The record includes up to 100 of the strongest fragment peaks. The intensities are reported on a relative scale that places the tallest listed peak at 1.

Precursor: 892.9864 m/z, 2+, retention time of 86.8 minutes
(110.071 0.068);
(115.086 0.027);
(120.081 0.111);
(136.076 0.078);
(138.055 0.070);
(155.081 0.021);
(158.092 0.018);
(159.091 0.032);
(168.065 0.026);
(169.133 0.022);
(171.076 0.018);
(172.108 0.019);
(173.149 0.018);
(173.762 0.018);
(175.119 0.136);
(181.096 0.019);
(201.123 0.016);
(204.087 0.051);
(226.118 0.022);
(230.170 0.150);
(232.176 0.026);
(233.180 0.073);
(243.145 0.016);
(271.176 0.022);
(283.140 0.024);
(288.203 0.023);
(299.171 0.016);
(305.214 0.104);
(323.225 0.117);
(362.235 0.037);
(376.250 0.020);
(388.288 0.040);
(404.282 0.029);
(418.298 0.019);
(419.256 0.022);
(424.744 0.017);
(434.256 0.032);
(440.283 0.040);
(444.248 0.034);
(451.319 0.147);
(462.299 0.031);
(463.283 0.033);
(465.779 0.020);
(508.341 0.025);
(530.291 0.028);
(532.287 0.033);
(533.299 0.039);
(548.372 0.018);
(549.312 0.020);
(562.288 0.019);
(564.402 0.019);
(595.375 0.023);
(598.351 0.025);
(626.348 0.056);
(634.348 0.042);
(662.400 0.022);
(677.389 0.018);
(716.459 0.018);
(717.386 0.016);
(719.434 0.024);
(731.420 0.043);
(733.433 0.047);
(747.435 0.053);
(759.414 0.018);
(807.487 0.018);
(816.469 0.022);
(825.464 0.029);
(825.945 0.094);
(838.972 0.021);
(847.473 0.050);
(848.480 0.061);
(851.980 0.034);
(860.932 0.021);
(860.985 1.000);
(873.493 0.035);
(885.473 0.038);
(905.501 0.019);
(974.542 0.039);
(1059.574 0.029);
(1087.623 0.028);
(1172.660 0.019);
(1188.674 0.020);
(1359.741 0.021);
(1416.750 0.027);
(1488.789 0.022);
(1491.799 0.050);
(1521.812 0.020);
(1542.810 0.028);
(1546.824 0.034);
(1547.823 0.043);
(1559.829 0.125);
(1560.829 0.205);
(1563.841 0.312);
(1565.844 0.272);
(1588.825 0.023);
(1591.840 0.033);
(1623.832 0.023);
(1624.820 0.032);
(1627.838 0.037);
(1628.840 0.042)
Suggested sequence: (tmtpro)-GGNTLTGM(ox)ALNFIR
Probability: 0.90
Monoisotopic mass: 1783.9575 Da | Error: +0.4 ppm | Share of listed intensity explained: 38% | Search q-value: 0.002 | Protein match: Collagen alpha-1(XII) chain (COL12A1, Q99715) | Taxon: Homo sapiens | Neutral mass: 1783.958 Da | Residues the ladder does not order: N11-F12
Ions assigned: prec-CH4SO 2+ = 860.985 | y1 = 175.119 | F immonium = 120.081 | intact tag = 305.214 | b6 = 848.480 | b5 = 747.435 | y6 = 733.433 | b4 = 634.348 | y9-CH4SO = 974.542 | b3 = 533.299 | b1 = 362.235 | y8-CH4SO = 873.493 | y4-NH3 = 532.287 | b9-CH4SO = 1059.574 | y10-CH4SO = 1087.623 | a5 = 719.434 | y2 = 288.203 | b2 = 419.256 | y7-CH4SO = 816.469 | y2-NH3 = 271.176 | y5 = 662.400 | y13-CH4SO = 1359.741 | y4 = 549.312 | y11-CH4SO = 1188.674 | b10-CH4SO = 1172.660 | b7 = 905.501 | y1-NH3 = 158.092

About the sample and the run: The sample analysed here came from Homo sapiens. Proteolysis was carried out with trypsin. Mass spectrometer Orbitrap Exploris 480, fragmentation HCD.